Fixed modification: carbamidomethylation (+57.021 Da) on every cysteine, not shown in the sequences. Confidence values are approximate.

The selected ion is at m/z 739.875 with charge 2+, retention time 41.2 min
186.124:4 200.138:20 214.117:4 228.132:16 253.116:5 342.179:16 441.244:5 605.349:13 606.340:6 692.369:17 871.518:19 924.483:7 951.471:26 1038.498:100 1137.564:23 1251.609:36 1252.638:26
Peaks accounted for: 692.369 [y6], 951.471 [y8], 1038.498 [y9], 1137.564 [y10], 1251.609 [y11], 228.132 [b2], 342.179 [b3], 441.244 [b4], 200.138 [a2], 186.124 [internal NV-CO], 214.117 [internal NV]
Shortlist:
1. NINVSCVSPGYIR	0.99
Organism: Drosophila melanogaster
Measured neutral mass: 1477.735 Da
Residues whose order the peaks leave open: N1-I2, C6-V7, S8-R13

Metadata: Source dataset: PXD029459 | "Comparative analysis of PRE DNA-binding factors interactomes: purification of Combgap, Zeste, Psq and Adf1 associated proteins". The specimen is from Drosophila melanogaster. Conditions of this sample: strain: S2 cells; material: nuclear extract; extract: immunoprecipitation eluate. The proteins underwent trypsin digestion. Mass spectrometer used: Orbitrap Fusion Lumos.